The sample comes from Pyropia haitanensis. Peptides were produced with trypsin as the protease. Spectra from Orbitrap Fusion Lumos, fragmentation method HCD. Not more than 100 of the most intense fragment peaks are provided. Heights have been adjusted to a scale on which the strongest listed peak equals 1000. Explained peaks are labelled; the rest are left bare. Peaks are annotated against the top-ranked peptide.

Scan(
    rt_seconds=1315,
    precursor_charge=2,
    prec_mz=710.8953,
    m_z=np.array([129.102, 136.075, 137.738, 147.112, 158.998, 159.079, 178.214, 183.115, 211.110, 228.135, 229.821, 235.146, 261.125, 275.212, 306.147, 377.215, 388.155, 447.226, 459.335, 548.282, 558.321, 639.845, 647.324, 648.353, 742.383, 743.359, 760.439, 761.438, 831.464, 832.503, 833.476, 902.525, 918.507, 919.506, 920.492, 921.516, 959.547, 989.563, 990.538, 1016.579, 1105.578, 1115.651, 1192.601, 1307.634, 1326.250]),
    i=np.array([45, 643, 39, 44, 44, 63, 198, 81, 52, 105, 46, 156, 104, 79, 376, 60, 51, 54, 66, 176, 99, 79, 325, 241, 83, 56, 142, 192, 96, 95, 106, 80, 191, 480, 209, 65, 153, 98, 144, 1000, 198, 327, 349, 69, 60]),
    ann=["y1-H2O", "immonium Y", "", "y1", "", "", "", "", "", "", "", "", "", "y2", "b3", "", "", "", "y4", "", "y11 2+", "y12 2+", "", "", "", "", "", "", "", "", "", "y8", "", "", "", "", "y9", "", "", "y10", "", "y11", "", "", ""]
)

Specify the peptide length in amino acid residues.
14 residues.

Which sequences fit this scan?
AAYVGGSDLQALKK
Chance of being right: 0.99

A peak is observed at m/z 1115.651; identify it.
At m/z 1115.651 the ion is y11, which denotes the last 11 residues (VGGSDLQALKK), charge 1+.

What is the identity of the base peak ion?
The ion y10 gives the peak at m/z 1016.579; it corresponds to the last 10 residues (GGSDLQALKK), charge 1+.